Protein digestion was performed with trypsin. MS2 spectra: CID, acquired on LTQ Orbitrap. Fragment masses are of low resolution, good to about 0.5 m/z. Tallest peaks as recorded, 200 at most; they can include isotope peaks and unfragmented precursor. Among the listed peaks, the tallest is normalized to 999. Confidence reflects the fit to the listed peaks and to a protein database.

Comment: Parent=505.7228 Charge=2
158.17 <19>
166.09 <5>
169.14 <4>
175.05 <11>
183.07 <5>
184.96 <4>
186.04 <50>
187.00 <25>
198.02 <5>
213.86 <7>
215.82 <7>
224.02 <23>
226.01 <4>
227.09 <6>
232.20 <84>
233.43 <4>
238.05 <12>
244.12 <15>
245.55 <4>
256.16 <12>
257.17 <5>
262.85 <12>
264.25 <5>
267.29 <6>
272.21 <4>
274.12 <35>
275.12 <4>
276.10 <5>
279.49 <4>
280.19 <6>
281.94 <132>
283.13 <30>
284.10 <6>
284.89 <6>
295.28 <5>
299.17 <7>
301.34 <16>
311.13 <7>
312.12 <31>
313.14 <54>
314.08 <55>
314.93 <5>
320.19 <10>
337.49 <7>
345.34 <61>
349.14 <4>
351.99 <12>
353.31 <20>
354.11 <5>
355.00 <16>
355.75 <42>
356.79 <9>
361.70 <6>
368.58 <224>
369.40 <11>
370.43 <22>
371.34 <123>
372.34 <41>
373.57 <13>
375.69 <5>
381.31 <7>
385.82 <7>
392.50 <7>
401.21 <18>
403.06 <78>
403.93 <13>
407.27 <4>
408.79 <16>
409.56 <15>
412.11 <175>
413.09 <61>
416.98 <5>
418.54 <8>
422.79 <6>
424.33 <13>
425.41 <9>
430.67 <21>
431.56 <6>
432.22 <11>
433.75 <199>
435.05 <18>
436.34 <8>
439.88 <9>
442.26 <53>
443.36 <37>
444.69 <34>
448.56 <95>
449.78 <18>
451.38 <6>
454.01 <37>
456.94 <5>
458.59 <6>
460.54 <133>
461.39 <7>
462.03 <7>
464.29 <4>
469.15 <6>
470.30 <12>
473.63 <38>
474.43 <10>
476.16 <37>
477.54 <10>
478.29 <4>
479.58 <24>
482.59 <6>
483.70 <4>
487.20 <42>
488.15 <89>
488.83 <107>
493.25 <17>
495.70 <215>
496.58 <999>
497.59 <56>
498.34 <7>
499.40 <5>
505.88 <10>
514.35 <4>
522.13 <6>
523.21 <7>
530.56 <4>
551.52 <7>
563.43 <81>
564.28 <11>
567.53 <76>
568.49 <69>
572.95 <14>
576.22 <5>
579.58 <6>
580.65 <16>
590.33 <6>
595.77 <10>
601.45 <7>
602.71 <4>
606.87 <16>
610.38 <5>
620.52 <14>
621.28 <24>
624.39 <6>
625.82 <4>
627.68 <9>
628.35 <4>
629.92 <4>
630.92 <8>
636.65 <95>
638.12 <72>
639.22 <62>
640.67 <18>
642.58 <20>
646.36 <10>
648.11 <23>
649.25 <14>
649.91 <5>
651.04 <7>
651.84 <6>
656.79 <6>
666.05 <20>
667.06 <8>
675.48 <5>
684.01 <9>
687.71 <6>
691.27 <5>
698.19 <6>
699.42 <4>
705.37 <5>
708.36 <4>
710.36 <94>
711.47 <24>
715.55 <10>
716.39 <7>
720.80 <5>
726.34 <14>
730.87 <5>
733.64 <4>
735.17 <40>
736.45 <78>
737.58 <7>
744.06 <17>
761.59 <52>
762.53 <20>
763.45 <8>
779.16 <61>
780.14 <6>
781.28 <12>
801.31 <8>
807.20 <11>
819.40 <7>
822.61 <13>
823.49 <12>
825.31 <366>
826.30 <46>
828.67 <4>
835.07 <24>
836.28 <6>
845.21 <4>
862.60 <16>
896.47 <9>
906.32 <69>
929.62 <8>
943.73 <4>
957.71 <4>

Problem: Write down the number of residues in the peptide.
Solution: Residue count: 9.

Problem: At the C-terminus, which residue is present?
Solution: R = arginine.

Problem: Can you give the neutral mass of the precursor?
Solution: The value is 1009.431 Da, the product of (m/z − 1.00728) and 2.

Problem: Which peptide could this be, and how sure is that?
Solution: NADM[+15.9949]SMLGR [confident]

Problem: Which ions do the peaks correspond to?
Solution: 232.20: y(2), 345.34: y(3), 476.16: y(4), 563.43: y(5), 710.36: y(6), 355.75: y(6)^2, 825.31: y(7), 186.04: b(2), 648.11: b(6)-18, 496.58: precursor-18^2, 564.28: y(5) isotope, 711.47: y(6) isotope, 826.30: y(7) isotope